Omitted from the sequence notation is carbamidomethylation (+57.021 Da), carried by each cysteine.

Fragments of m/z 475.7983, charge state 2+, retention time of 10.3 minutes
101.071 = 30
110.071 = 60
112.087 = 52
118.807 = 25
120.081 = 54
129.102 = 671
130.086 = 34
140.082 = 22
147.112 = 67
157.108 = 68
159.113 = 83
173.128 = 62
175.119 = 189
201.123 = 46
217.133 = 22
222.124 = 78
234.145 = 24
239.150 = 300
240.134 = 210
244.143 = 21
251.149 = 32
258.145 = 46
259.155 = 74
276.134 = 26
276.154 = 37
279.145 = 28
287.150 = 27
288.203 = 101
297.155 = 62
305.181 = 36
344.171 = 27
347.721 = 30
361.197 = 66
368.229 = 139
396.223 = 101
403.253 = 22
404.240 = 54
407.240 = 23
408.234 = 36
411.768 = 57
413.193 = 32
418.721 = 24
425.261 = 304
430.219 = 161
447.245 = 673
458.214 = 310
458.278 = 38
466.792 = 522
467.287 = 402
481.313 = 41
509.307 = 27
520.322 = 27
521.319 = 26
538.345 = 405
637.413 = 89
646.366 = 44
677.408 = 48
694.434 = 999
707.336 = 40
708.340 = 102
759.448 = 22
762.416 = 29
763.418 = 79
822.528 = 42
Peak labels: {"y1 +R": 175.119, "y2 +I": 288.203, "y3 +H": 425.261, "y4 +I": 538.345, "y5 +V": 637.413, "y6 +G": 694.434, "y6^2+": 347.721, "y7 +K": 822.528, "y7^2+": 411.768, "y1-18": 157.108, "y3-17": 408.234, "y4-17": 521.319, "y6-17": 677.408, "y7-17^2+": 403.253, "b2-18": 239.150, "b2-17": 240.134, "b3-17": 297.155, "b4-17": 396.223, "b5-17": 509.307, "b6-17": 646.366, "b7-17": 759.448, "a1": 101.071, "prec-18^2+": 466.792, "prec-17^2+": 467.287, "internal-IH": 251.149, "internal-GVIH": 407.240, "imm. H": 110.071, "imm. R-17": 112.087}
Sequences that fit:
- QKGVIHIR, 99%
Elemental formula: C42H75N15O10 | Calculated mass: 949.5821 Da | Explained intensity: 56% | Bonds covered: 7 of 7 | Measured neutral mass: 949.582 Da

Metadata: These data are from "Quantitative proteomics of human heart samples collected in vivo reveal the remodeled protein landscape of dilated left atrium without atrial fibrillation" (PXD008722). This one is from Homo sapiens. Recorded for this sample: material: right atrium biopsy; clinical group: mitral valve regurgitation; fraction: 11. Enzymatic digestion was performed using trypsin. The instrument was Q Exactive, and the fragmentation method was HCD.